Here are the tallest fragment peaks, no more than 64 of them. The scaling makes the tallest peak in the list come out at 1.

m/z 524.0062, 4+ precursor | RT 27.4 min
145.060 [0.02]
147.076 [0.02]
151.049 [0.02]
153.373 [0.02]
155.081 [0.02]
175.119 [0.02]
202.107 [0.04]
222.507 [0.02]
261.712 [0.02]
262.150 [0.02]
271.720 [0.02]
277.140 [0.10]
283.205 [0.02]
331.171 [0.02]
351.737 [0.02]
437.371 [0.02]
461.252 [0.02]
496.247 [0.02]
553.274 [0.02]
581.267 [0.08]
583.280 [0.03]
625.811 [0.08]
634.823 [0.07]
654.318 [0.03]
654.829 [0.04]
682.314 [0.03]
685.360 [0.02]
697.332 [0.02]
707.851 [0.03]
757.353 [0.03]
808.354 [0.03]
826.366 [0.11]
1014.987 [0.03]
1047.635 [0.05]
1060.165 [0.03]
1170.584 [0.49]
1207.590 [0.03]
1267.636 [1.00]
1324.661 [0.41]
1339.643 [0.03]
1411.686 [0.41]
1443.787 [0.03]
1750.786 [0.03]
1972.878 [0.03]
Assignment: SSRSYTSGPGSRISSSSFSR
Assignment confidence: 0.99
Molecular formula: C85H137N29O33; Calculated mass: 2091.9934 Da; Bond coverage: 11 of 19; Protein's organism: Homo sapiens; Residues whose order the peaks leave open: S1-R3, S4-Y5, G10-I13, S17-F18
Fragment annotation:
y(12): 1267.636
y(11): 1170.584
y(14): 1411.686
y(13): 1324.661
b(8): 826.366
y(12)-NH3²⁺: 625.811
b(5): 581.267
y(13)-NH3²⁺: 654.318
b(6): 682.314
y(7): 757.353
y(5): 583.280
b(8)-H2O: 808.354
GP internal: 155.081
a(5): 553.274
y(1): 175.119
a(2): 147.076
y(4): 496.247
b(3): 331.171
y(2): 262.150
SG internal: 145.060

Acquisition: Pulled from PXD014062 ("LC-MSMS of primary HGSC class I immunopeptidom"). Species of origin: Homo sapiens. Conditions of this sample: material: ovarian tumor tissue; clinical group: high-grade serous ovarian carcinoma; extract: MHC class I immunoprecipitated peptides (W6/32). The peptides went into the measurement without being digested by a protease. MS/MS acquired on Q Exactive HF.